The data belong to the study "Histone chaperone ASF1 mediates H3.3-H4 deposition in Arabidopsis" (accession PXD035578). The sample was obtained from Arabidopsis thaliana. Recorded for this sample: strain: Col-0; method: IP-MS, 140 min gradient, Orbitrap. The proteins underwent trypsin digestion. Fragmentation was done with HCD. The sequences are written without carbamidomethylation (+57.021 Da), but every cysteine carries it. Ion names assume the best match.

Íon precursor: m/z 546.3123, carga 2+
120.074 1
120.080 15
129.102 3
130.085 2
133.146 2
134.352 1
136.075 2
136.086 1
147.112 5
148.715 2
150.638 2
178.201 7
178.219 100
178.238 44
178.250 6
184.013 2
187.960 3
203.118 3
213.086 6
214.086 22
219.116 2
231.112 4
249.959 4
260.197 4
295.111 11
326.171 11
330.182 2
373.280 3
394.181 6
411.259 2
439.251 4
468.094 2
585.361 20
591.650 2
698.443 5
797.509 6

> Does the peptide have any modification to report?
Yes, modified as follows: oxidation on M2.

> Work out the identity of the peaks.
147.11 [y1+], 260.20 [y2+], 373.28 [y3+], 585.36 [y5+], 698.44 [y6+], 797.51 [y7+], 295.11 [b2+], 394.18 [b3+], 129.10 [y1-H2O+], 130.09 [y1-NH3+], 231.11 [b2-CH4SO+], 330.18 [b3-CH4SO+], 326.17 [int IPD], 120.08 [imm(F)]

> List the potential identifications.
FM[+15.9949]VIPDILK - 99%

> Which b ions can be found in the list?
b2 and b3.

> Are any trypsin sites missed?
The peptide contains none.

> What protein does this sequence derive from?
Small nuclear ribonucleoprotein SmD3b (SMD3B, Q9LM92), residues 72 to 80 (shared; other genes: 1).